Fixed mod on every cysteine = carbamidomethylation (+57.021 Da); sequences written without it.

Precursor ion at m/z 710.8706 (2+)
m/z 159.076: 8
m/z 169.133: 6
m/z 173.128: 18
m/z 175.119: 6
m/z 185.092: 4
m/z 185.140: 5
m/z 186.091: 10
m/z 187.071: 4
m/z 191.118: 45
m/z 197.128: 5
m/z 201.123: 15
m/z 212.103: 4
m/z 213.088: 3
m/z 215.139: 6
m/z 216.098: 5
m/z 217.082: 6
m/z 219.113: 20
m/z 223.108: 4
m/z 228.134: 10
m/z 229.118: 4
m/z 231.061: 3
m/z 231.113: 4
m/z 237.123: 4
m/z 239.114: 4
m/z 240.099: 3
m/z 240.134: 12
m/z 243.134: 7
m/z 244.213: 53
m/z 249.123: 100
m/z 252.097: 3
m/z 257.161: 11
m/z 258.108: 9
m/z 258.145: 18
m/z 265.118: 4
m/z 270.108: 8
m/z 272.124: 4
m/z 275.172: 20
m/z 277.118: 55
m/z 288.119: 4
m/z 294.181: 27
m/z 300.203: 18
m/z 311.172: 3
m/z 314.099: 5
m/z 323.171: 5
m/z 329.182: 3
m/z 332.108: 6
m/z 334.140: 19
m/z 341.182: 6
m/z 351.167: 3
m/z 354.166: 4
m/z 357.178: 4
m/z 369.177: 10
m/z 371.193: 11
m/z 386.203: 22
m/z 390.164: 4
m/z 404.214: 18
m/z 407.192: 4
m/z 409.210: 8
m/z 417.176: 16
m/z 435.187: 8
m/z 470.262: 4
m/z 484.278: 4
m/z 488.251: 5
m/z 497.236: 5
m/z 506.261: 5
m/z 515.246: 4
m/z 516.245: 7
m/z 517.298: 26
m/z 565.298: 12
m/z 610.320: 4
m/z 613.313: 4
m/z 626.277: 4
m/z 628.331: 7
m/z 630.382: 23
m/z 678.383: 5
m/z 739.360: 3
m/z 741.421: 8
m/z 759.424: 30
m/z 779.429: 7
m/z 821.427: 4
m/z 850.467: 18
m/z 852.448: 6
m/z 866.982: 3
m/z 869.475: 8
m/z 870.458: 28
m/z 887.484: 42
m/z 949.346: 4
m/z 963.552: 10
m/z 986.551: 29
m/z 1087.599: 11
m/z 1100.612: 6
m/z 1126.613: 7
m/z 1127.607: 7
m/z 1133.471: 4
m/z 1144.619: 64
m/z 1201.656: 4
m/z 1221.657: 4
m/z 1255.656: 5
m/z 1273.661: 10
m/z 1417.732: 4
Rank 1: FEGTVQELLEQK, probability 0.99
Mods: none | Elemental formula: C63H101N15O22 | Error: +1.5 ppm | Intensity explained: 62% | Cleavages seen: 10 of 11 | Observed mass: 1419.727 Da
Assigned peaks:
249.12 a_2
1144.62 y_10
277.12 b_2
887.48 y_7
759.42 y_6
986.55 y_8
870.46 y_7-17
517.30 y_4
630.38 y_5
386.20 y_3-18
275.17 y_2
334.14 b_3
404.21 y_3
258.15 y_2-17
173.13 internal TV-28
417.18 b_4-18
201.12 internal TV
257.16 y_2-18
371.19 internal QEL
1087.60 y_9
1273.66 y_11
228.13 internal VQ
258.11 internal QE
435.19 b_4
159.08 internal GT
741.42 y_6-18
270.11 internal EGT-18
869.48 y_7-18
1127.61 y_10-18+i
243.13 internal EL
1126.61 y_10-18
516.25 b_5-18
628.33 y_11-18^2
215.14 internal EL-28
1255.66 y_11-18
357.18 internal VQE
484.28 internal QELL
288.12 internal EGT
187.07 internal EG
407.19 a_4
470.26 internal VQEL
240.10 internal QE-18
311.17 internal TVQ-18
329.18 internal TVQ
Further peaks fit a co-eluting peptide: FADDTYTDTHIATIGVDFK, 3+, precursor 710.67. Ions: b_2 219.11, y_2 294.18, y_3 409.21, y_5 565.30, y_6 678.38, y_7 779.43, y_8 850.47, y_9 963.55, y_10 1100.61, y_11 1201.66, y_13 1417.73

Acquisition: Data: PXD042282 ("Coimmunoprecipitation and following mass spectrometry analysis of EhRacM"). The sample is from Entamoeba histolytica HM-1:IMSS. Experimental condition: strain: HM-1:IMSS; material: trophozoites; genotype: empty vector (pEhEx-HA mock); treatment: DSP crosslinking; medium: BIS medium; extract: anti-HA co-immunoprecipitation eluate. Digestion was done with trypsin. What were the spectra measured on? Orbitrap Fusion Lumos.